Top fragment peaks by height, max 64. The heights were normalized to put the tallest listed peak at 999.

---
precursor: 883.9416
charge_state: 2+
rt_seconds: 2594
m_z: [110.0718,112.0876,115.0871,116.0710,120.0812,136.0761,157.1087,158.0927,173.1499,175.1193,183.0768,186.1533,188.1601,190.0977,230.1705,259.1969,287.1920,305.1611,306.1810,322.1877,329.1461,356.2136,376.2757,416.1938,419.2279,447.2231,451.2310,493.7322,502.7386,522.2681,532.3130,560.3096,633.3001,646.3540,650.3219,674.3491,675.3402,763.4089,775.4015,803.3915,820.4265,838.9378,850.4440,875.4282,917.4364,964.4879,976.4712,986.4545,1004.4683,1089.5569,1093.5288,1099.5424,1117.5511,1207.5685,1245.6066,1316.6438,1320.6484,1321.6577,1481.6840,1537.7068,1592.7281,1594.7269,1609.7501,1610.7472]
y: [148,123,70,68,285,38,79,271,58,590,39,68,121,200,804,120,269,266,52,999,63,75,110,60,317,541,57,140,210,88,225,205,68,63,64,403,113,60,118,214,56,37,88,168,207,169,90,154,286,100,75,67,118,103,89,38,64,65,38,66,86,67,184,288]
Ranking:
1. [TMT6plex]-GC[Carbamidomethyl]LNENSLQAEFR	confident, 99%
Chemical formula: C71[13C]4H120N21[15N]O25S; Share of listed intensity explained: 77%; Backbone bonds with an ion: 12 of 12; Source protein: Myomegalin (Pde4dip, Q80YT7); Location: 1038-1050; Observed mass: 1765.869 Da; Residues the ladder does not order: none
Matched peaks: 112.0876 (Imm-R-NH3) | 120.0812 (Imm-F) | 157.1087 (y1-H2O) | 158.0927 (y1-NH3) | 175.1193 (y1) | 230.1705 (whole tag) | 259.1969 (a1) | 287.1920 (b1) | 305.1611 (y2-NH3) | 322.1877 (y2) | 329.1461 (QAE internal) | 419.2279 (a2) | 447.2231 (b2) | 451.2310 (y3) | 522.2681 (y4) | 532.3130 (a3) | 560.3096 (b3) | 633.3001 (y5-NH3) | 646.3540 (a4) | 650.3219 (y5) | 674.3491 (b4) | 763.4089 (y6) | 775.4015 (a5) | 803.3915 (b5) | 850.4440 (y7) | 875.4282 (parent-NH3 2+) | 917.4364 (b6) | 964.4879 (y8) | 976.4712 (a7) | 986.4545 (b7-H2O) | 1004.4683 (b7) | 1089.5569 (a8) | 1093.5288 (y9) | 1099.5424 (b8-H2O) | 1117.5511 (b8) | 1207.5685 (y10) | 1245.6066 (b9) | 1316.6438 (b10) | 1320.6484 (y11) | 1321.6577 (y11 M+1)

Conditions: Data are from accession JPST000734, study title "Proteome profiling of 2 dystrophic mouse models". Material from Mus musculus was analysed. Conditions of this sample: strain: C57BL/6 background; material: tibialis anterior muscle; health: mixed: healthy and Duchenne muscular dystrophy models; time: 16 weeks of age; multiplexed genotypes: wild type, mdx, mdx52 (3 mice each); fraction: IEF fraction 51. Proteins were cut into peptides with trypsin. Mass spectrometer: Q Exactive. Fragmentation method: HCD.